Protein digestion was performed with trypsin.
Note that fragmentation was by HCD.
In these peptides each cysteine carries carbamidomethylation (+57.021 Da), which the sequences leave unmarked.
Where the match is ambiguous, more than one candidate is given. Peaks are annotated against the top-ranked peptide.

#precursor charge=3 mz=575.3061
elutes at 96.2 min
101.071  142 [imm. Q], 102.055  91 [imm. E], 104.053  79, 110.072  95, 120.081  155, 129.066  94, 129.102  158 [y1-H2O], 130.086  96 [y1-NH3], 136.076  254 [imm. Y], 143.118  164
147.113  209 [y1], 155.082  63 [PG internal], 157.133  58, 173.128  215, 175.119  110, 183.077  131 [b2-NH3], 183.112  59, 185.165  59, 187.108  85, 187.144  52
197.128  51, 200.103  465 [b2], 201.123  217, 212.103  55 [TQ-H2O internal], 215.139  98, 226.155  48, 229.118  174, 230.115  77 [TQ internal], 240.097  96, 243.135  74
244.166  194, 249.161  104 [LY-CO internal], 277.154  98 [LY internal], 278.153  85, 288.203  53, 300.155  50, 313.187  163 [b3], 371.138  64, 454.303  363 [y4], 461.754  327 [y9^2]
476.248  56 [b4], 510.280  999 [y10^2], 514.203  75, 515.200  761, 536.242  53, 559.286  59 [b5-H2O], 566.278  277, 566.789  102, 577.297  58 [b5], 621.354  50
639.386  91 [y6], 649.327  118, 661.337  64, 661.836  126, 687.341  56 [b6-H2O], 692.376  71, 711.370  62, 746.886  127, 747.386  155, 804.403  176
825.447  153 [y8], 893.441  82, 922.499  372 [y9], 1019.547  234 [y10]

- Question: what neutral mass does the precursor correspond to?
  (m/z − 1.00728) × 3 = 1722.896 Da.

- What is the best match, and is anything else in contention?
  AQLYTQPPGEGQPPLK
How sure: 95%

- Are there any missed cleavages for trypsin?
  Count: 0.

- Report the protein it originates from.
  Protein FAM83E (FAM83E, Q2M2I3), residues 128 to 143.

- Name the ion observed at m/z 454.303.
  The m/z 454.303 peak is y4, meaning the last 4 residues (PPLK), charge 1+.

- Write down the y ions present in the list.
  y1, y4, y6, y8, y9 and y10.